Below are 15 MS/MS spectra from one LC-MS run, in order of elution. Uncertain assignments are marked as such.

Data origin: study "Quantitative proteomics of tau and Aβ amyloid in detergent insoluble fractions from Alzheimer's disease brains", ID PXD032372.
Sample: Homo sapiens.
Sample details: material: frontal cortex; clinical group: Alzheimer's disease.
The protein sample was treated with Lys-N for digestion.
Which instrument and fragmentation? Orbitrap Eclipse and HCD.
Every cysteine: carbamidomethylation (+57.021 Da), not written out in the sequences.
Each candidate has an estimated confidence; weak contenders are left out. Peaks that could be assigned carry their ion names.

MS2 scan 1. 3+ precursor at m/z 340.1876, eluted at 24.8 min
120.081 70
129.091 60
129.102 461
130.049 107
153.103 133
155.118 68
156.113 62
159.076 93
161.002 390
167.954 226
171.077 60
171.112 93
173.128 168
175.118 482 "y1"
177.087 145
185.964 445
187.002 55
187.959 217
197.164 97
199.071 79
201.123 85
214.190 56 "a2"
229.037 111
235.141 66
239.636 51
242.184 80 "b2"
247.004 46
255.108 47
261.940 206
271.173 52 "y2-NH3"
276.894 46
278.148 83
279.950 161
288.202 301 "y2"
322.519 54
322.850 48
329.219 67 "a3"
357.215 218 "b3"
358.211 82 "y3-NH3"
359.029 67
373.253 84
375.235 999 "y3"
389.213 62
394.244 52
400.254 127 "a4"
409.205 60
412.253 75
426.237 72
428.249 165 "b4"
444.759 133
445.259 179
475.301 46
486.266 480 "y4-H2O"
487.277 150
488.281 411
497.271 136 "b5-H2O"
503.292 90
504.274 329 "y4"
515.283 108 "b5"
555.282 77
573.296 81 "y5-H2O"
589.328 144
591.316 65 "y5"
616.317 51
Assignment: KLDASESLR 99%

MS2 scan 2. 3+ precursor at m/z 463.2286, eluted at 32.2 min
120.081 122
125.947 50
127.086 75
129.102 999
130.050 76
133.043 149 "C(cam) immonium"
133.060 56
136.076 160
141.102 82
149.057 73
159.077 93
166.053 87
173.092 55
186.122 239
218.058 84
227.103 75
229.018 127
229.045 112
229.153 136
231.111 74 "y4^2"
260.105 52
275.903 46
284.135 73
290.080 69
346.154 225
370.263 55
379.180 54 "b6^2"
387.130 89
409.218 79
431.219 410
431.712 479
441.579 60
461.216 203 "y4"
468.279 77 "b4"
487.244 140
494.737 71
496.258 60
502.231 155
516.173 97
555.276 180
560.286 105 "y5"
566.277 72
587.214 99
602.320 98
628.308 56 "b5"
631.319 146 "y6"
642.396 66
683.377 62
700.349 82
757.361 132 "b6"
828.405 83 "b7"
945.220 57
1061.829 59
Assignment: KLPECEAVCGKP 90%

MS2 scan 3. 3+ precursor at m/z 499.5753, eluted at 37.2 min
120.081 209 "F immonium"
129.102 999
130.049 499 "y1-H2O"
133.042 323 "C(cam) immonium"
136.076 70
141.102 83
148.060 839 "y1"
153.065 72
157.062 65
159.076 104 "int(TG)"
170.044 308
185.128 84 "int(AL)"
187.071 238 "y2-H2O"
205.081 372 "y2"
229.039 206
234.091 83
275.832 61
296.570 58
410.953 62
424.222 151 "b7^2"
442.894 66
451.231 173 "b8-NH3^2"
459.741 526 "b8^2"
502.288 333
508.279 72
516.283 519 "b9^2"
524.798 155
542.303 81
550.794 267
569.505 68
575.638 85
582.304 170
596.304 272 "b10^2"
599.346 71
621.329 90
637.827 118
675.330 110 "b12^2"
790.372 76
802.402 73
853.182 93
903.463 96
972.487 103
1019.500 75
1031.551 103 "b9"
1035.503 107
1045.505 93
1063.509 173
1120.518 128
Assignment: KTAENFRALCTGE 99%

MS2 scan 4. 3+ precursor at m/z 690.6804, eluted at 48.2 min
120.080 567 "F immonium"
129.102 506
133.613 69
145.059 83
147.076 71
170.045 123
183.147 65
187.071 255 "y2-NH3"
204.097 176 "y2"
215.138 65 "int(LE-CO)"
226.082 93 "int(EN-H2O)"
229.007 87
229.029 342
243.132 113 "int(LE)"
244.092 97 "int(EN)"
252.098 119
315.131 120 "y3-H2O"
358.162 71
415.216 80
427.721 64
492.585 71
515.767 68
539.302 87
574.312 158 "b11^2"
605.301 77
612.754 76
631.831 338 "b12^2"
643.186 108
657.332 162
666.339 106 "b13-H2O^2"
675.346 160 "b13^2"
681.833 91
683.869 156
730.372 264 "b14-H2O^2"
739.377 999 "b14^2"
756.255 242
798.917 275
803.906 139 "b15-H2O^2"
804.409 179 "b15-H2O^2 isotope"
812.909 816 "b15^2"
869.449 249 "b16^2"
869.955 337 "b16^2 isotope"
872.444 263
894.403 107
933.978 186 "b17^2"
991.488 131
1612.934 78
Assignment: KTHRGLSPAQADSQFLENA 90%

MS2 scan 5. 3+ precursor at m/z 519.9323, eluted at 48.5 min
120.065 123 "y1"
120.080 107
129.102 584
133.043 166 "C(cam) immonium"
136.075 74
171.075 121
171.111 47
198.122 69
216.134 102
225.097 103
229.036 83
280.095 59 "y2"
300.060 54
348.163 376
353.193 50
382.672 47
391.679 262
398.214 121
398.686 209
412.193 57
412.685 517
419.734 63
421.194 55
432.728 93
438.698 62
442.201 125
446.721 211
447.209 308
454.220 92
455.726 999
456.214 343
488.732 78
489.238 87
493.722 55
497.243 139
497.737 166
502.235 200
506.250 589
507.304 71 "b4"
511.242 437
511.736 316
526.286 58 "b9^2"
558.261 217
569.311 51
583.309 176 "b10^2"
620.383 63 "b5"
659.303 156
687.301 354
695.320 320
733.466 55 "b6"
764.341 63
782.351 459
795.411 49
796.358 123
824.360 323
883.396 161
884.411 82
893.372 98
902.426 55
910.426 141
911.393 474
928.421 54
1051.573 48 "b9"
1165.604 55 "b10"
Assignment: KIQHILCTGNLCT 90%

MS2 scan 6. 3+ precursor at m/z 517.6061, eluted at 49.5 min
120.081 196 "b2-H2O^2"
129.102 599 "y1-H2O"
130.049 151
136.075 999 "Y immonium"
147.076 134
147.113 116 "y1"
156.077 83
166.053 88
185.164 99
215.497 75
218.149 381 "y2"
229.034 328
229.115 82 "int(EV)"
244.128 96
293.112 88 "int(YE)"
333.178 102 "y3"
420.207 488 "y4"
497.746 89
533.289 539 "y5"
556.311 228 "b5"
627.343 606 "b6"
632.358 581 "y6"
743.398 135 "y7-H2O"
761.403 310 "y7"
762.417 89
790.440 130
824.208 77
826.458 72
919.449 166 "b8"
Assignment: KQVAEAYEVLSDAK 99%

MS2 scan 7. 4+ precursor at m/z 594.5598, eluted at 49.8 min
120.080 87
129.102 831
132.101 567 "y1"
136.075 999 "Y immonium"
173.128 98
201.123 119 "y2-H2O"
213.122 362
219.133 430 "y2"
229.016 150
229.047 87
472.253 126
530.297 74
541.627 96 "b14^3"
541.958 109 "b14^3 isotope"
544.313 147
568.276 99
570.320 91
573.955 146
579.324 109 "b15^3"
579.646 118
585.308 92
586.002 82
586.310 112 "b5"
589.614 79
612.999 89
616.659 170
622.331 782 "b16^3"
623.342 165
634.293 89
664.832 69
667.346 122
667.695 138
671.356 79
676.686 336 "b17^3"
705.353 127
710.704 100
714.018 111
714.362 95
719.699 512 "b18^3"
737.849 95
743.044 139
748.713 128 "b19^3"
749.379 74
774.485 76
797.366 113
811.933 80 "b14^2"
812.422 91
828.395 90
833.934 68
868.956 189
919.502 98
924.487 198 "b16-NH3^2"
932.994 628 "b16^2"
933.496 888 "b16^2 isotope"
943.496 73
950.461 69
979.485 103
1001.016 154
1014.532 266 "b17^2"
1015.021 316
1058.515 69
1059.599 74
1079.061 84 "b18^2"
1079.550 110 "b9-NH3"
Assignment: KAKEEERPQIRGAELEYESL 90%

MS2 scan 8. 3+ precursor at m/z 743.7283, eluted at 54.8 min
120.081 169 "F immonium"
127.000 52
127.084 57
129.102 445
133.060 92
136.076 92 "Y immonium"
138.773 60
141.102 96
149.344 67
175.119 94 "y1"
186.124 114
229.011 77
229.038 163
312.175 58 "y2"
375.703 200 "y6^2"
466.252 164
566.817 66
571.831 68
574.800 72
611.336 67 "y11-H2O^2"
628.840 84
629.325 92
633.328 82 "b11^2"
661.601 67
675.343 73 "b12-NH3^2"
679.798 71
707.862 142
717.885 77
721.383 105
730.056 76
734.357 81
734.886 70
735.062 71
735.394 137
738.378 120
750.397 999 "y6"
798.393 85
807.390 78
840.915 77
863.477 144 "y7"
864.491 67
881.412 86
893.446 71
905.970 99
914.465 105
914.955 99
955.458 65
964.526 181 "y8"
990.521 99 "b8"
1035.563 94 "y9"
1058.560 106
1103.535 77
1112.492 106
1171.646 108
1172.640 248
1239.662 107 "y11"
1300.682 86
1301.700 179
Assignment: KDIDKQYVGFATLPNQVHR 90%

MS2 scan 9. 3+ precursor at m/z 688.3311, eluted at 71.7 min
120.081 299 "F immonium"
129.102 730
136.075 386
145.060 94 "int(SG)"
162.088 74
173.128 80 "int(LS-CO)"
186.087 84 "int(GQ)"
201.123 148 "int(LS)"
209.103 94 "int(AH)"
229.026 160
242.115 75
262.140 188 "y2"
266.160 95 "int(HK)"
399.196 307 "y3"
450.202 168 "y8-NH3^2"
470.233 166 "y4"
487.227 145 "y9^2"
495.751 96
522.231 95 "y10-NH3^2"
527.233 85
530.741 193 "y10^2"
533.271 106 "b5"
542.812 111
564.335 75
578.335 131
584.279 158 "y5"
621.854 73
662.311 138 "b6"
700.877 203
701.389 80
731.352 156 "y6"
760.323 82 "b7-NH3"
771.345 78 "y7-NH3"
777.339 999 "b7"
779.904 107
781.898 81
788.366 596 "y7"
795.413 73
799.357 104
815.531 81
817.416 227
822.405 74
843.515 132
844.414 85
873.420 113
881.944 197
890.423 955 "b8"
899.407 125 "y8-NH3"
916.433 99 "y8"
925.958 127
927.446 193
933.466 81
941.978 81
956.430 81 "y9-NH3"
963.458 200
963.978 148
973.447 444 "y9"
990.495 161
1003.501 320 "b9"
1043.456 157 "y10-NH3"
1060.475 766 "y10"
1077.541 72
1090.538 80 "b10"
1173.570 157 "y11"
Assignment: KAADFEDLLSGQGFNAHKD 99%

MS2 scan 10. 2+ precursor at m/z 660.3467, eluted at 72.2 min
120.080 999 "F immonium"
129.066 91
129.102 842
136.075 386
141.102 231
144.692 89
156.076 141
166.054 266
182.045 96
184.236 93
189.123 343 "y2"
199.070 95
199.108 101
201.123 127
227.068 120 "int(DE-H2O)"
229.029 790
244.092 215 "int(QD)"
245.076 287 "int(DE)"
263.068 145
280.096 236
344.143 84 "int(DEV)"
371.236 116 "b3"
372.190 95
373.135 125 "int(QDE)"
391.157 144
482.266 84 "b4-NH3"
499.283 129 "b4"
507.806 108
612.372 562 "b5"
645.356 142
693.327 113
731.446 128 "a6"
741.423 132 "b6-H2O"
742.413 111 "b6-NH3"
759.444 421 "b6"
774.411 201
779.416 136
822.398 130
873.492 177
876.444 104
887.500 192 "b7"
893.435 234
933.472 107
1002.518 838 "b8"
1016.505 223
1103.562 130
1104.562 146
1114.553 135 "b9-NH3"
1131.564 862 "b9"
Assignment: KLEQLFQDEVA 99%

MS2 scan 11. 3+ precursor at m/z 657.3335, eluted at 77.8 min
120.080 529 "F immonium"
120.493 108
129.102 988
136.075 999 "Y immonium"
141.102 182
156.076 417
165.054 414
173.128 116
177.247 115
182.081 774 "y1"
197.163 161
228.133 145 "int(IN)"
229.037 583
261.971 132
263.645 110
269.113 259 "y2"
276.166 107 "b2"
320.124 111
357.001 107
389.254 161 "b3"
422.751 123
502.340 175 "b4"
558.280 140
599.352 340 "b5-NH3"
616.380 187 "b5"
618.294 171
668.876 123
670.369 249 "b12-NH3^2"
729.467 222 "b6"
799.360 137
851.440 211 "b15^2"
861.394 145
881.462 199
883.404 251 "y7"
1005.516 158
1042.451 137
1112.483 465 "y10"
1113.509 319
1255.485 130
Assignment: KFLINLEGGDIREESSY 99%

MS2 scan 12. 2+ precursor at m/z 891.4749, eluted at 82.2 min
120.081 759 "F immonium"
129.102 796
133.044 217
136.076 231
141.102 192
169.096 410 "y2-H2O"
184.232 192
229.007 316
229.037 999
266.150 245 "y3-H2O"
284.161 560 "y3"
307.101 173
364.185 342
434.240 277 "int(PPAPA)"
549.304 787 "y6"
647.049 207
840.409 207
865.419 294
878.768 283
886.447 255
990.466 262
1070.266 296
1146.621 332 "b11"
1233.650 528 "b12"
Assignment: KQSSTPGSLFLSPPAPAP 60%

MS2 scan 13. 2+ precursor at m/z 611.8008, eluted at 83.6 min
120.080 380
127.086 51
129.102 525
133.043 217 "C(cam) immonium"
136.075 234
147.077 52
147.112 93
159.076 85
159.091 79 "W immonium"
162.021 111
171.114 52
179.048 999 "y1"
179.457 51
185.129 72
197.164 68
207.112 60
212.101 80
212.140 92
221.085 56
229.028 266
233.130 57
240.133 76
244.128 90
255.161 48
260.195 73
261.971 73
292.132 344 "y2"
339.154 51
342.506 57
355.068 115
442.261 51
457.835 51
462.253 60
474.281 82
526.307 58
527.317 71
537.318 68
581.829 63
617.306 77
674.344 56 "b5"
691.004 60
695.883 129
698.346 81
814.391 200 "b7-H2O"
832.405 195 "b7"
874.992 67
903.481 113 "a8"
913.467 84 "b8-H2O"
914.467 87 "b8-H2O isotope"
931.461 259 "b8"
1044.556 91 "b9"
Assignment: KWLMDGTVLC 90%

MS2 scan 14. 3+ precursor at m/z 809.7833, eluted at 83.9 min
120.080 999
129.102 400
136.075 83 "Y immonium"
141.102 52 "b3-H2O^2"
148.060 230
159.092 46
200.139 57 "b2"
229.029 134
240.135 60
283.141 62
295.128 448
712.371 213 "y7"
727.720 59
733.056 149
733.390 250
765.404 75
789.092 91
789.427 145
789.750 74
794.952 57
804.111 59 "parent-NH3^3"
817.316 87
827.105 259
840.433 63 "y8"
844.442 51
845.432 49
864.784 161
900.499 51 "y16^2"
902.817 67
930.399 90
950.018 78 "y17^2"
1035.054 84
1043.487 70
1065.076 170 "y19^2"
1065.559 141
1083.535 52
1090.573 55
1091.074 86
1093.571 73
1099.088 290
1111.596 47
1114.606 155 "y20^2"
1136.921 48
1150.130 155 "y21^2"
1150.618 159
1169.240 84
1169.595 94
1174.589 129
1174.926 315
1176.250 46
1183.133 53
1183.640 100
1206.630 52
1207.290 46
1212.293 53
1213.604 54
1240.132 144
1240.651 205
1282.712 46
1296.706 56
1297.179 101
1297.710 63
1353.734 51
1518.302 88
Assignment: KAVTEVLARTIEYLQPNPASRA 90%

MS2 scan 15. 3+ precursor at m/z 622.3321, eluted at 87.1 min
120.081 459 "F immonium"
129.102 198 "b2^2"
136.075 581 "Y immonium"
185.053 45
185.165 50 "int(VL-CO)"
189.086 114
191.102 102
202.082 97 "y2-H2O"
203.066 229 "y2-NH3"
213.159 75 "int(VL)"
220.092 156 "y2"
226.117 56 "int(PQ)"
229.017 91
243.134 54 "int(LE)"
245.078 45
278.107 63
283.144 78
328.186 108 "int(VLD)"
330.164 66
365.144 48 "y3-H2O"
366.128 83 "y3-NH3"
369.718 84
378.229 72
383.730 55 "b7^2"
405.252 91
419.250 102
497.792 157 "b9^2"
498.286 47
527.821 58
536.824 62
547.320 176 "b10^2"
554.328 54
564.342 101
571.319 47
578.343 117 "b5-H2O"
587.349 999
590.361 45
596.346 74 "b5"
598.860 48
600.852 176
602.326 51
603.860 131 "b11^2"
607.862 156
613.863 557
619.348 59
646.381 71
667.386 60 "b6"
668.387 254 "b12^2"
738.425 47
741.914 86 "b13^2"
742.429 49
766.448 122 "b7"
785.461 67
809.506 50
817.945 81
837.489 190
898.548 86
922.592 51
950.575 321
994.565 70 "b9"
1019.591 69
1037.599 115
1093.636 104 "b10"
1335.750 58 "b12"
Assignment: KKNPQAVLDVLEFYNS 99%